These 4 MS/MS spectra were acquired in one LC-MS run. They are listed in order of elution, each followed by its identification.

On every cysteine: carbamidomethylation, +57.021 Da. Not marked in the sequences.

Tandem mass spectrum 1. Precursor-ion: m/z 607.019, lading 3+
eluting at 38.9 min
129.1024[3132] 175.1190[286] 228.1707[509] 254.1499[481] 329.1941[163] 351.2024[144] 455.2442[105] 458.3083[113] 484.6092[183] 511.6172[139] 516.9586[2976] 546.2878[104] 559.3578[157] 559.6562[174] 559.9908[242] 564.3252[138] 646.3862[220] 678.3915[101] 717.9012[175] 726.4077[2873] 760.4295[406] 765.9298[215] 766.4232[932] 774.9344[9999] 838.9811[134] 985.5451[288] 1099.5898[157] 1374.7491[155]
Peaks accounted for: 175.12 is y1 +R, 458.31 is y4 +VLA, 559.36 is y5 +T, 646.39 is y6 +S, 760.43 is y7 +N, 985.55 is y9 +PQ, 1099.59 is y10 +N, 726.41 is y13++ +PVR, 484.61 is y13+++, 774.93 is y14++ +P, 516.96 is y14+++, 838.98 is y15++ +K, 559.66 is y15+++, 717.90 is y13-NH3++, 765.93 is y14-H2O++, 766.42 is y14-NH3++, 254.15 is b2-NH3, 351.20 is b3-NH3, 564.33 is internal PPVRN, 559.99 is y15+++ iso1
Call: [Carbamyl]-VKPPVRNPQNSTVLAR
Confidence in the match: highly likely, 90%
Lower-ranked matches: none found

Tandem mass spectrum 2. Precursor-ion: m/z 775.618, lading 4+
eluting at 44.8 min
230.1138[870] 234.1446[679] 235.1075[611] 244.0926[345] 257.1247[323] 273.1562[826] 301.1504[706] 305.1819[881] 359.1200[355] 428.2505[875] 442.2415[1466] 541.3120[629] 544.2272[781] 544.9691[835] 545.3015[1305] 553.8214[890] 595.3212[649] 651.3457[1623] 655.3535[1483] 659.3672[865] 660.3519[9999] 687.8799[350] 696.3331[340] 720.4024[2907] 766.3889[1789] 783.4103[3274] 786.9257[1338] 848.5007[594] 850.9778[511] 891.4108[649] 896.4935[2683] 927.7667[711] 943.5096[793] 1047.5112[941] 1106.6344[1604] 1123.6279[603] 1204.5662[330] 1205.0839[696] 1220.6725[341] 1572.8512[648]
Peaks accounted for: 234.14 is y2 +SK, 305.18 is y3 +A, 442.24 is y4 +H, 541.31 is y5 +V, 655.35 is y6 +N, 783.41 is y7 +Q, 896.49 is y8 +I, 1106.63 is y10 +PL, 553.82 is y10++, 1220.67 is y12 +GG, 659.37 is y13++ +P, 687.88 is y14++ +G, 1572.85 is y16 +PT, 786.93 is y16++, 850.98 is y17++ +K, 943.51 is y19++ +GQ, 1204.57 is y23++, 230.11 is b3 +ATG, 301.15 is b4 +A, 766.39 is y7-NH3, 545.30 is y10-NH3++, 273.16 is a4, 235.11 is internal FS, 244.09 is internal QD, 257.12 is internal GAQ
Call: ATGAQDFSDCCGQKPTGPGGPLIQNVHASK at M+1
Confidence in the match: highly likely, 90%
Lower-ranked matches: none found

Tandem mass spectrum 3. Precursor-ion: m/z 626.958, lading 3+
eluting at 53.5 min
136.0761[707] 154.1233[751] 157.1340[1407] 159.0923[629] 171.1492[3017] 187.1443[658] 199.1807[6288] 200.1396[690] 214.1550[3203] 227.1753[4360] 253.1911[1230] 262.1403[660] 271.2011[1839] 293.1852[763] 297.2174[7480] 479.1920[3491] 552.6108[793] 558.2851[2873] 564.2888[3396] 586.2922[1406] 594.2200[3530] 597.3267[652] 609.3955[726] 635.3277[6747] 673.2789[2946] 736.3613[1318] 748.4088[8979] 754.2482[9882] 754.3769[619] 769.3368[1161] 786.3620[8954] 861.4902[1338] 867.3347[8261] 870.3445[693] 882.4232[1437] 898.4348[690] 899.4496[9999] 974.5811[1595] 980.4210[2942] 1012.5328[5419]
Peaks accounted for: 262.14 is y2 +DK, 479.19 is y4 +GC, 594.22 is y5 +D, 754.25 is y6 +C, 867.33 is y7 +L, 980.42 is y8 +L, 673.28 is b6, 786.36 is b7 +L, 899.45 is b8 +L, 1012.53 is b9 +L, 769.34 is b7-NH3, 882.42 is b8-NH3, 199.18 is internal LL-CO, 227.18 is internal LL
Call: KGDNEELLLLCDGCDK
Confidence in the match: almost certain, 99%
Lower-ranked matches: none found

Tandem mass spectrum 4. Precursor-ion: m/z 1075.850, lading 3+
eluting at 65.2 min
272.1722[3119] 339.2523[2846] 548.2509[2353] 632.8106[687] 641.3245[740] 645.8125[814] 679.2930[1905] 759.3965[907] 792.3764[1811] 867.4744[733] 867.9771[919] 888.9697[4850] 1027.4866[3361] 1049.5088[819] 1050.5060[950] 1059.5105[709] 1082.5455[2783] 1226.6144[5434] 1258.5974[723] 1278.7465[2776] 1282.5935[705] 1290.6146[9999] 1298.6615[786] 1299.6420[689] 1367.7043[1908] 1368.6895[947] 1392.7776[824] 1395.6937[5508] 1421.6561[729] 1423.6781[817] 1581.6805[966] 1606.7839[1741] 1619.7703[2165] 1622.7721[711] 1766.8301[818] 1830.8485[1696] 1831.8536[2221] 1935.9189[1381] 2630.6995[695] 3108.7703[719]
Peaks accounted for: 548.25 is y4, 679.29 is y5 +M, 792.38 is y6 +L, 1049.51 is y9 +SAV, 1290.61 is y12 +PGS, 645.81 is y12++, 1421.66 is y13 +M, 1619.77 is y15 +PT, 1830.85 is y17 +PN, 641.32 is b5, 1027.49 is b9, 1282.59 is b12 +PGT, 1395.69 is b13 +L, 1606.78 is b15 +PN, 1935.92 is b18 +PTM, 1226.61 is y12-CH4SO, 632.81 is b12-H2O++, 1050.51 is y9 iso1, 1831.85 is y17 iso1
Call: QRQPMPASMPGTLPNPTMPGSSAVLMPM[Oxidation]ER
Confidence in the match: highly likely, 90%
Lower-ranked matches: none found

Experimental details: Taxonomy: Homo sapiens. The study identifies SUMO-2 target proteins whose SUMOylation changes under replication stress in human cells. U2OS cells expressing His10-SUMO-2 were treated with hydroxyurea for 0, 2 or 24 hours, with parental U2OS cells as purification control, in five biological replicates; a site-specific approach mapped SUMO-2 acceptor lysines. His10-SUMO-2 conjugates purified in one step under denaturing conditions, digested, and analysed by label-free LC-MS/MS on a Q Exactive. Experimental condition: strain: U2OS; treatment: untreated; time: 0 h; extract: His10-SUMO-2 conjugate purification (denaturing). Enzymatic digestion was performed using trypsin. Peptide fragmentation: HCD.